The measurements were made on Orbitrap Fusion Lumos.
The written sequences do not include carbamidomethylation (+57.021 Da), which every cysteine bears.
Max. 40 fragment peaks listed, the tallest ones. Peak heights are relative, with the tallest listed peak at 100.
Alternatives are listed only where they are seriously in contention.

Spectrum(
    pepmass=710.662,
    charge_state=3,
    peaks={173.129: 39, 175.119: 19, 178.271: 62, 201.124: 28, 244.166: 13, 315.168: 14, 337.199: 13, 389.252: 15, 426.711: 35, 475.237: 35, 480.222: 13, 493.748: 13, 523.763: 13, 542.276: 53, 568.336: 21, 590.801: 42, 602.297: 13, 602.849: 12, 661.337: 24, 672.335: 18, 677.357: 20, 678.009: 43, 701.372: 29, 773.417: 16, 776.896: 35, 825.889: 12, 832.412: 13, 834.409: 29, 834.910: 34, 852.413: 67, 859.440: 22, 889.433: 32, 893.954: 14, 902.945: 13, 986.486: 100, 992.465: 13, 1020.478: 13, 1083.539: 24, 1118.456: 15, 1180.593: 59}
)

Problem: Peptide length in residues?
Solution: 19 amino acid residues.

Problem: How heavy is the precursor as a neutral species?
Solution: With 1.00728 as the proton mass, (m/z − 1.00728) × 3 = 2128.964 Da.

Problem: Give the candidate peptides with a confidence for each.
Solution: GGLHDFRS(+79.97)PPPGMGLNQNR (99%)

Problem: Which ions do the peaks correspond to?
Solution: y1 at 175.119, b8-H3PO4²⁺ at 426.711, b9-H3PO4²⁺ at 475.237, b5 at 480.222, y9²⁺ at 493.748, b10-H3PO4²⁺ at 523.763, y10²⁺ at 542.276, y11²⁺ at 590.801, p-H3PO4³⁺ at 678.009, y6 at 701.372, y14-H3PO4²⁺ at 776.896, y14²⁺ at 825.889, y7 at 832.412, y15-H3PO4²⁺ at 834.409, y15-H3PO4²⁺ isotope at 834.910, b8-H3PO4 at 852.413, y8 at 889.433, y16-H3PO4²⁺ at 902.945, y9 at 986.486, y10 at 1083.539, y11 at 1180.593

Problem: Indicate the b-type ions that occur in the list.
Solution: b5.

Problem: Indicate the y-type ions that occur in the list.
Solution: y1, y6, y7, y8, y9, y10, y11 and y14.